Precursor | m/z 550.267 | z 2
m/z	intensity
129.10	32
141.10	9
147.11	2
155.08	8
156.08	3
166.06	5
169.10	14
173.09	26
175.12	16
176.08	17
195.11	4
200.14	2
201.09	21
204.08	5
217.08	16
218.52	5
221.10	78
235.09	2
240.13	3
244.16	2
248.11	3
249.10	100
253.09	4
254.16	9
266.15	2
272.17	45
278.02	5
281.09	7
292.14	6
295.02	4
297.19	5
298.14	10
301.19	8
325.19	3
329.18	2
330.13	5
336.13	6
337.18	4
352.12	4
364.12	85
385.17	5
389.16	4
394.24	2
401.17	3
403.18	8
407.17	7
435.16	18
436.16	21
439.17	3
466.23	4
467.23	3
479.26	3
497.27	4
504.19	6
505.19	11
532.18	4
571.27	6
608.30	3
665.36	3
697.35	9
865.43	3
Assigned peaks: 235.09 y2, 403.18 y4, 571.27 y6, 201.09 b2, 330.13 b3, 401.17 b4, 697.35 b7, 217.08 y2-H2O, 385.17 y4-H2O, 173.09 a2
Call: AEEAKPAPAES
Estimated probability: 99%
Modifications: none | Formula: C46H74N12O19 | Observed mass: 1098.519 Da | Order taken from the database: A1-E2, P6-A7, P8-A9, E10-S11

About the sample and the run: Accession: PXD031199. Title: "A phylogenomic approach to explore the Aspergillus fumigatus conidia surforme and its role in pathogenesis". Experimental condition: material: conidial surface peptides (trypsin shaving); medium: potato dextrose agar. Digestion enzyme: trypsin. Acquired on Q Exactive HF.